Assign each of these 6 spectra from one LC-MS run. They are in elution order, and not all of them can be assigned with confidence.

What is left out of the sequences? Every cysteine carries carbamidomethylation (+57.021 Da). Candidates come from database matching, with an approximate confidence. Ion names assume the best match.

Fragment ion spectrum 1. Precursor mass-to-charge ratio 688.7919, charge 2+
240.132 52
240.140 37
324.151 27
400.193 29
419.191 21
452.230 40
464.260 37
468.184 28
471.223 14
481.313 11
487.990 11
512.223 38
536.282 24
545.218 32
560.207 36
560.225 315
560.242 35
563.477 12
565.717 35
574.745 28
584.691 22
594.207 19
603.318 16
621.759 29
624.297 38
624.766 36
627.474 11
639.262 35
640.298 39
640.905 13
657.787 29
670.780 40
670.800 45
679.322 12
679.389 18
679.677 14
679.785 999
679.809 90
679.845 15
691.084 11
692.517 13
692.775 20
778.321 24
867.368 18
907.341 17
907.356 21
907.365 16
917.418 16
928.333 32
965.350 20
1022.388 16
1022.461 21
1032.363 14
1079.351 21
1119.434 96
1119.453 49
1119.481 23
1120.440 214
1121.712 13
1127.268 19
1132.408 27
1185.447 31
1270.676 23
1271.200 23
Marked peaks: 679.785 (precursor-H2O^2) | 560.225 (y9^2) | 1119.434 (y9) | 240.132 (b2-H2O) | 1185.447 (b10-NH3) | 778.321 (y6) | 419.191 (y4-NH3) | 907.356 (y7) | 1022.388 (y8)
Sequences that fit:
  EKPDEY[+79.9663]VSSSR (confidence 90%)
Theoretical neutral mass: 1375.5657 Da
Matched intensity: 50%
Taxon: Homo sapiens

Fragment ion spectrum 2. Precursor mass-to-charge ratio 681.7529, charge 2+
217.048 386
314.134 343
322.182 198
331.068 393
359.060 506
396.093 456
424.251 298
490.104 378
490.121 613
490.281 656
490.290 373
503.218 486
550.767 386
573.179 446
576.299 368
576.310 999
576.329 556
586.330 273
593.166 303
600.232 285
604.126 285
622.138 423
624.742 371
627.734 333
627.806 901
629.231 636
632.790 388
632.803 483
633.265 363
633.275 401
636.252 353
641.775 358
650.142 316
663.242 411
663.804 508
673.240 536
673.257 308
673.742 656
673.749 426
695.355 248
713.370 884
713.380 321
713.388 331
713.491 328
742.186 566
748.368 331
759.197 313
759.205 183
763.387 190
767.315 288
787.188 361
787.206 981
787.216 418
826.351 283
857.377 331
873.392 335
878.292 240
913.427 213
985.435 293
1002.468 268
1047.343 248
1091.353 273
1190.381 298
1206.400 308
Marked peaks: 576.310 (y5) | 713.370 (y6) | 673.742 (precursor-NH3^2 isotope) | 673.240 (precursor-NH3^2) | 359.060 (b2) | 622.138 (a4) | 331.068 (a2) | 490.104 (b3) | 787.188 (b5) | 873.392 (y7) | 650.142 (b4) | 759.197 (a5) | 695.355 (y6-H2O)
Sequences that fit:
  DY[+79.9663]MCHSSLNR (confidence 90%)
Theoretical neutral mass: 1361.4894 Da
Matched intensity: 24%
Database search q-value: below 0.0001
Taxon: Homo sapiens

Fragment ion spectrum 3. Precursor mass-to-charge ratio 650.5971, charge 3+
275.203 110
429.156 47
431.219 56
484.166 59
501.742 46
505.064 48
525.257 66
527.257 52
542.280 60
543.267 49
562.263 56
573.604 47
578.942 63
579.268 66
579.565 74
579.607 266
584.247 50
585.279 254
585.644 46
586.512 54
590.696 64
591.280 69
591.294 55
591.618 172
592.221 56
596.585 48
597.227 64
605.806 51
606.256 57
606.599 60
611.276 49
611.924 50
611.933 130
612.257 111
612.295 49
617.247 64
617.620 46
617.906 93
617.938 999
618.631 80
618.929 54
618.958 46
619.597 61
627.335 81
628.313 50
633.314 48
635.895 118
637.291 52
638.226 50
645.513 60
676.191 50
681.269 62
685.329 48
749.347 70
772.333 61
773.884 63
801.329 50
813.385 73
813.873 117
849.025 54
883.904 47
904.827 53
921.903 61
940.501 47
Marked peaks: 617.938 (precursor-H3PO4^3) | 275.203 (y2) | 813.385 (y14^2) | 749.347 (y13^2) | 484.166 (b4-H3PO4)
Sequences that fit:
  [+42.0106]-S[+79.9663]DQEAKPS[+79.9663]TEDLGDKK (confidence 45%)
  [+42.0106]-SDQEAKPS[+79.9663]T[+79.9663]EDLGDKK (confidence 20%)
  [+42.0106]-S[+79.9663]DQEAKPST[+79.9663]EDLGDKK (confidence 20%)
Taxon: Homo sapiens

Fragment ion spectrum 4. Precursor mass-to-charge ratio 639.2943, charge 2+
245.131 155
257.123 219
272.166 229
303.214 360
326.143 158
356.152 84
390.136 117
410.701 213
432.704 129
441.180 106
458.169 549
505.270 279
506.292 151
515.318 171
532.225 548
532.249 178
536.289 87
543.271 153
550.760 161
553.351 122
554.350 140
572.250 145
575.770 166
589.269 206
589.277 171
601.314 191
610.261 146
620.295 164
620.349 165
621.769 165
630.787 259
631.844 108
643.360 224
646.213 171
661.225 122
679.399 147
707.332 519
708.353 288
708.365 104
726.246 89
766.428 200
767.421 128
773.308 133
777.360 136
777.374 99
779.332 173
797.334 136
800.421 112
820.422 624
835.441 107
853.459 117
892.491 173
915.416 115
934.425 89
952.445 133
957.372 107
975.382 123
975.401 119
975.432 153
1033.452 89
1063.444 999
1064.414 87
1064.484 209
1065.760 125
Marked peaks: 1063.444 (y8) | 820.422 (y7) | 458.169 (b3) | 532.225 (y8^2) | 707.332 (y6) | 303.214 (y2) | 505.270 (y4) | 630.787 (precursor-NH3^2) | 620.295 (y5) | 773.308 (b6) | 975.382 (b8) | 957.372 (b8-H2O)
Sequences that fit:
  TLY[+79.9663]ISDSDKR (confidence 99%)
Theoretical neutral mass: 1276.5700 Da
Matched intensity: 38%
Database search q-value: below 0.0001
Taxon: Homo sapiens

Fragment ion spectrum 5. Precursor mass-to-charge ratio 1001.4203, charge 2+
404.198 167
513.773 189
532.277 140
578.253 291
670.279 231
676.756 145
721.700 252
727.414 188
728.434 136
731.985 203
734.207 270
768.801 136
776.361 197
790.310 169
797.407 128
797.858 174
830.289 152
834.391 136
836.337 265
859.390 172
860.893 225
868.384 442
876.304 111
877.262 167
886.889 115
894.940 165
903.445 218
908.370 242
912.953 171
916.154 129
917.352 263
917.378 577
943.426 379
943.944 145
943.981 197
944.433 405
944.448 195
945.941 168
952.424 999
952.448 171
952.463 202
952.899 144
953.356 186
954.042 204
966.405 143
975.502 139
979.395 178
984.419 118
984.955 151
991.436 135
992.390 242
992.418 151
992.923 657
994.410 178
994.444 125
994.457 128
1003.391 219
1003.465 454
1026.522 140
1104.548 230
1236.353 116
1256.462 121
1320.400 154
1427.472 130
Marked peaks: 952.424 (precursor-H3PO4^2) | 992.923 (precursor-NH3^2) | 917.378 (y16^2) | 868.384 (y16-H3PO4^2) | 908.370 (y16-H2O^2) | 776.361 (y14^2) | 513.773 (y9^2) | 727.414 (y6) | 992.418 (precursor-H2O^2) | 1026.522 (y9)
Sequences that fit:
  APS[+79.9663]DSSLGT[+79.9663]PSDGRPELR (confidence 30%)
  APS[+79.9663]DSSLGTPS[+79.9663]DGRPELR (confidence 15%)
  APS[+79.9663]DS[+79.9663]SLGTPSDGRPELR (confidence 5%)
  APS[+79.9663]DSS[+79.9663]LGTPSDGRPELR (confidence 5%)

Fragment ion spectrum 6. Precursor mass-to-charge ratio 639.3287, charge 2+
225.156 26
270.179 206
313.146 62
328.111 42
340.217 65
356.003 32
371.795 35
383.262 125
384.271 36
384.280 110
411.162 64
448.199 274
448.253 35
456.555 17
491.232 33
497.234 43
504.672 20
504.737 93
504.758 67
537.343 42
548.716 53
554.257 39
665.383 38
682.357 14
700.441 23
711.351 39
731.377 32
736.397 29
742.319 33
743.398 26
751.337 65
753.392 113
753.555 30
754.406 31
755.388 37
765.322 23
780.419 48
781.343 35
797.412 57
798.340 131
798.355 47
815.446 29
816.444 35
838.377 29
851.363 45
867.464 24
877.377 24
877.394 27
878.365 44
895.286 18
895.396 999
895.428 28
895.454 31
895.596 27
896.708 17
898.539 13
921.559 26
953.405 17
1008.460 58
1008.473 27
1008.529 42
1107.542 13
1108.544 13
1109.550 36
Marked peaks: 895.396 (y9) | 448.199 (y9^2) | 270.179 (b3) | 798.340 (y8) | 383.262 (b4) | 504.737 (y10^2) | 411.162 (y3) | 797.412 (y9-H3PO4) | 878.365 (y9-NH3) | 537.343 (b6) | 1008.473 (y10) | 877.377 (y9-H2O) | 1108.544 (y11 isotope) | 1107.542 (y11)
Sequences that fit:
  AVVLPGGTATS[+79.9663]PK (confidence 98%)
Theoretical neutral mass: 1276.6428 Da
Matched intensity: 53%
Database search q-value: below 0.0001
Taxon: Homo sapiens

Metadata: Origin (species): Homo sapiens. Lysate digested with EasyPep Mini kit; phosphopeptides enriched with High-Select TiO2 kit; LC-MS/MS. Experimental condition: strain: HEK293T; material: cell lysate; extract: TiO2 phosphopeptide enrichment. Enzyme used for proteolysis: trypsin.